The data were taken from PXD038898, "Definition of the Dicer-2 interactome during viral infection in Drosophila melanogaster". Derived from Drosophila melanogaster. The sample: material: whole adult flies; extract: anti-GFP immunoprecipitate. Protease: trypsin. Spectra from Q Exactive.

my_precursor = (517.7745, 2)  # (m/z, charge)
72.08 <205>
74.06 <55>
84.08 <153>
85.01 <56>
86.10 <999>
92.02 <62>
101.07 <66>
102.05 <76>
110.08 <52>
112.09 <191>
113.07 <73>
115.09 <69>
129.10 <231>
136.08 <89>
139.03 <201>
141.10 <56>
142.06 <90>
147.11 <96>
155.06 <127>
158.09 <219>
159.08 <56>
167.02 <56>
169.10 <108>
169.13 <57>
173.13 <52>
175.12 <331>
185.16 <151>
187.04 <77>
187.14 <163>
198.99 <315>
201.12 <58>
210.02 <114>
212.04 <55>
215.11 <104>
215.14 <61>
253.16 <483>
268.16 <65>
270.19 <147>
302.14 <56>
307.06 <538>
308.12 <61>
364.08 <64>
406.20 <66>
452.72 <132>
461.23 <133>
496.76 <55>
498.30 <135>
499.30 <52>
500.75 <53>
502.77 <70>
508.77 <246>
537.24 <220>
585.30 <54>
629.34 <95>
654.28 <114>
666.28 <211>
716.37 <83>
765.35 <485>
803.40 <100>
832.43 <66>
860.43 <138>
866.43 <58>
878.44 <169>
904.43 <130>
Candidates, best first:
- IRVEMSSGR	firm
Modifications: none
Explained intensity: 55%
Cleavages seen: 8 of 8
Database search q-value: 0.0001
Measured neutral mass: 1033.534 Da
Interpreted peaks:
y1	175.12
y4	406.20
y5	537.24
y6	666.28
y7	765.35
y8(2+)	461.23
b2	270.19
b4	498.30
b5	629.34
b6	716.37
b7	803.40
b8	860.43
y1-NH3	158.09
y2-NH3	215.11
y3-NH3	302.14
y8-NH3	904.43
y8-NH3(2+)	452.72
b2-NH3	253.16
a8	832.43
prec-H2O(2+)	508.77
imm V	72.08
imm L/I	86.10
imm E	102.05
imm R-NH3	112.09